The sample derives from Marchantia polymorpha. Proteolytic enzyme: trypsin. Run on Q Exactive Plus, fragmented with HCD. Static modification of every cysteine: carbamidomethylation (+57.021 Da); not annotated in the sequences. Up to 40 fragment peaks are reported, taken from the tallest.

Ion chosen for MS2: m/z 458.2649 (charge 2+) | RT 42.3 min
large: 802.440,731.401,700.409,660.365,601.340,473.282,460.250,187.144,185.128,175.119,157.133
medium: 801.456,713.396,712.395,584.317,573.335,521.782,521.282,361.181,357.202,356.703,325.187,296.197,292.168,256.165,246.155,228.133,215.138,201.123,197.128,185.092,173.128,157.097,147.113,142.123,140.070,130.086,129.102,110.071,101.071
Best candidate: IAASLVADR 99%
Modified residues: none
Elemental formula: C39H70N12O13
Explained intensity: 56%
Bonds covered: 7 of 8
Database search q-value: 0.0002
Neutral mass: 914.515 Da
Stretches of unproven order: A7-D8
Peak assignments:
ion	m/z
y_1	175.119
y_3	361.181
y_4	460.250
y_5	573.335
y_6	660.365
y_7	731.401
y_8	802.440
b_2	185.128
b_3	256.165
y_7-18	713.396
y_7-18(2+)	357.202
b_4-18	325.187
a_2	157.133
SL-28 internal	173.128
SL internal	201.123
Probably mixed in: LTVQGAGLR/2 at m/z 457.77, with b_2 215.138, y_5 473.282, y_6 601.340, y_7 700.409, y_8 801.456